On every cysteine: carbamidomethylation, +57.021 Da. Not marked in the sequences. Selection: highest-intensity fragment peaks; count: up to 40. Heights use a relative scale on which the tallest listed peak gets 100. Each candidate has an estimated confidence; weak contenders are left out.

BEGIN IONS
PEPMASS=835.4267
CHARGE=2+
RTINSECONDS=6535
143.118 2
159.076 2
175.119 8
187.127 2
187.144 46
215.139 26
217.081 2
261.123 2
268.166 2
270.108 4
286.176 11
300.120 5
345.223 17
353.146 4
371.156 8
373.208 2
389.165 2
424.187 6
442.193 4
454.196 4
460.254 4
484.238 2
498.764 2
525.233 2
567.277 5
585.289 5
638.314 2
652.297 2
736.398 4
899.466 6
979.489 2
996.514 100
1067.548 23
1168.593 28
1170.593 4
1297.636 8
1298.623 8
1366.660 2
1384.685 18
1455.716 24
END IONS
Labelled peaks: 159.076: int(AS), 175.119: y1+, 187.144: a2+, 215.139: b2+, 217.081: int(SE), 261.123: int(PY), 268.166: b3-H2O+, 286.176: b3+, 345.223: y3+, 373.208: b4+, 389.165: int(ASET), 424.187: int(PYY), 460.254: y4+, 484.238: b5-H2O+, 498.764: y8++, 585.289: b6-H2O+, 652.297: int(PYYLD), 736.398: y6+, 899.466: y7+, 979.489: y8-NH3+, 996.514: y8+, 1067.548: y9+, 1168.593: y10+, 1297.636: y11+, 1366.660: y12-H2O+, 1384.685: y12+, 1455.716: y13+
Best match: TIASETAPYYLDAVR (confidence 70%); else TLASETAPYYLDAVR (confidence 25%)
Mass alone cannot separate the I and L versions.
Measured neutral mass: 1668.839 Da

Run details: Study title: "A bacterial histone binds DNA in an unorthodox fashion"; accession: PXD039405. Protein digestion was performed with trypsin. Fragmentation | HCD.